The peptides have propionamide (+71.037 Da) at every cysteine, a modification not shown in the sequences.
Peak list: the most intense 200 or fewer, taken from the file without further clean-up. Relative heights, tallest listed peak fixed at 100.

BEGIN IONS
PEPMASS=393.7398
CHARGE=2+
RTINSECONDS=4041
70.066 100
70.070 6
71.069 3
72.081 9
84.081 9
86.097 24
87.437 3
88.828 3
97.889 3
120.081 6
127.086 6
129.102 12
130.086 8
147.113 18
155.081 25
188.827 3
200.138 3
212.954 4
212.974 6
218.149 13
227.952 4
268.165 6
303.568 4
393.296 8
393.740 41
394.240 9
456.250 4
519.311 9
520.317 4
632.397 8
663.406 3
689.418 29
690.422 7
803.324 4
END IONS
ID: PGITSLAK (99%)
Modified residues: none; Calculated monoisotopic mass: 785.4647 Da; Cleavages seen: 5 of 7; Protein match: L-serine deaminase (SDSL, A5PKH5); Protein positions: 220-227; Organism: Bos taurus; Peptide ends: one end was not made by the enzyme; Residues whose order the peaks leave open: T4-L6
Ions assigned: 70.07 [imm P] | 71.07 [imm P isotope] | 84.08 [imm K-NH3] | 86.10 [imm L/I] | 127.09 [a2] | 129.10 [y1-H2O] | 130.09 [y1-NH3] | 147.11 [y1] | 155.08 [b2] | 200.14 [y2-H2O] | 218.15 [y2] | 268.17 [b3] | 393.74 [precursor++] | 394.24 [precursor++ isotope] | 519.31 [y5] | 520.32 [y5 isotope] | 632.40 [y6] | 689.42 [y7] | 690.42 [y7 isotope]

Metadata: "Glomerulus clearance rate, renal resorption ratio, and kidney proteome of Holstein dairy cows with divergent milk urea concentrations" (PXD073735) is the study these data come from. Sample source (organism): Bos taurus. Sample details: strain: German Holstein; material: kidney cortex and medulla; medium: total mixed ration, 15% crude protein. Enzymatic digestion was performed using trypsin. What were the spectra measured on? Q Exactive HF.